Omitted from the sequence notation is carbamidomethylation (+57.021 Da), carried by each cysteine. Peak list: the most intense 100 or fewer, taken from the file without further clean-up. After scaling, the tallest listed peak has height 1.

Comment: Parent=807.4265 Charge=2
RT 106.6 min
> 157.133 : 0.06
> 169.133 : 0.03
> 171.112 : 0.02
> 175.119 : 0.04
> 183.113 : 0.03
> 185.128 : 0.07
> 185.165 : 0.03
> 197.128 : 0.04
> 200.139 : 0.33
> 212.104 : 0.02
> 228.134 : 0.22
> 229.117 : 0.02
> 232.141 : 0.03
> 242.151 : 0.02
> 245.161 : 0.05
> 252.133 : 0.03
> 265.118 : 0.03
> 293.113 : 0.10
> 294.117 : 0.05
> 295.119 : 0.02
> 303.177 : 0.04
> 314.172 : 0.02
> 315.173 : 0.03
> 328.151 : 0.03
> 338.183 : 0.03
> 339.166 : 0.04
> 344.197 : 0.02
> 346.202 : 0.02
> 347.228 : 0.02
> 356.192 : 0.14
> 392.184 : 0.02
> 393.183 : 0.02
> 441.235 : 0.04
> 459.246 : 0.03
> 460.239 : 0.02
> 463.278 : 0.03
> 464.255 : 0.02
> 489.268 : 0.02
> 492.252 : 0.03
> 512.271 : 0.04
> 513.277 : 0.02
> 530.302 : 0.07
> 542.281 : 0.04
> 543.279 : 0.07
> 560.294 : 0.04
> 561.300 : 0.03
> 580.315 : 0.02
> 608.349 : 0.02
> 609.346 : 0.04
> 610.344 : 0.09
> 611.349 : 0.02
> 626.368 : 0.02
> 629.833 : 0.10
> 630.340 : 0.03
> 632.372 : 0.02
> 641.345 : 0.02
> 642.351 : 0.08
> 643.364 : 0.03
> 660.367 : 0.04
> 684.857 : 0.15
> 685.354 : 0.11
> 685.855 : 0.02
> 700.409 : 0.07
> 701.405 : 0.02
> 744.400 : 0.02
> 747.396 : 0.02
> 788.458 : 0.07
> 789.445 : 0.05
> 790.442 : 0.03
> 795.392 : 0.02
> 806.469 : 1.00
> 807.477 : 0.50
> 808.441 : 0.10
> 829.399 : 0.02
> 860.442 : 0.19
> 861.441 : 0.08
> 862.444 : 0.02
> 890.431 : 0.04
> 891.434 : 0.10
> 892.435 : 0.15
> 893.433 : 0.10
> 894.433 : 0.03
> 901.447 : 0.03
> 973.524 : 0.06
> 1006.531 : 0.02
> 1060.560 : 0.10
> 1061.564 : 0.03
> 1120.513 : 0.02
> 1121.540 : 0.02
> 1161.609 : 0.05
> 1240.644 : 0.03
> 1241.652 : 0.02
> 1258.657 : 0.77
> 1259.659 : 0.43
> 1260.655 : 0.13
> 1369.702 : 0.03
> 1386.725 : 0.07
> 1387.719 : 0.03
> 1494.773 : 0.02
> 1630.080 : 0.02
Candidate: NIQPTSICGLGAVAGR 0.99
Modified residues: only the fixed ones
Mass error: +1.8 ppm
Bond coverage: 11 of 15
Protein match: NADH-quinone oxidoreductase subunit F (nuoF, O66841)
Neutral mass: 1612.838 Da
Residues the ladder does not order: N1-I2, G9-L10, G11-V13
Fragment ions: y1 at 175.119 | y2 at 232.141 | y3 at 303.177 | y6 at 530.302 | y8 at 700.409 | y9 at 860.442 | y10 at 973.524 | y11 at 1060.560 | y12 at 1161.609 | y13 at 1258.657 | y13++ at 629.833 | y14 at 1386.725 | b2 at 228.134 | b3 at 356.192 | y7-NH3 at 626.368 | y13-H2O at 1240.644 | y14-NH3 at 1369.702 | y14-H2O++ at 684.857 | b3-H2O at 338.183 | b3-NH3 at 339.166 | a2 at 200.139 | int GL at 171.112 | int IQ at 242.151 | y13++ M+1 at 630.340 | y14-H2O++ M+1 at 685.354 | y14-H2O++ M+2 at 685.855 | y9 M+1 at 861.441 | y9 M+2 at 862.444 | y11 M+1 at 1061.564 | y13-H2O M+1 at 1241.652 | y13 M+1 at 1259.659 | y13 M+2 at 1260.655 | y14 M+1 at 1387.719

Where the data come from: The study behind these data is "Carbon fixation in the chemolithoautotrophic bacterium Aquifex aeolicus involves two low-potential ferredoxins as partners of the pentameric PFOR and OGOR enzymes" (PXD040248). Organism(s): Aquifex aeolicus. Sample details: strain: VF5; material: cells; medium: SME mineral medium with thiosulfate under H2/CO2; time: late exponential phase; extract: total protein extract (5% SDS), S-Trap digestion. The digestion used trypsin. Acquisition: HCD on Q Exactive.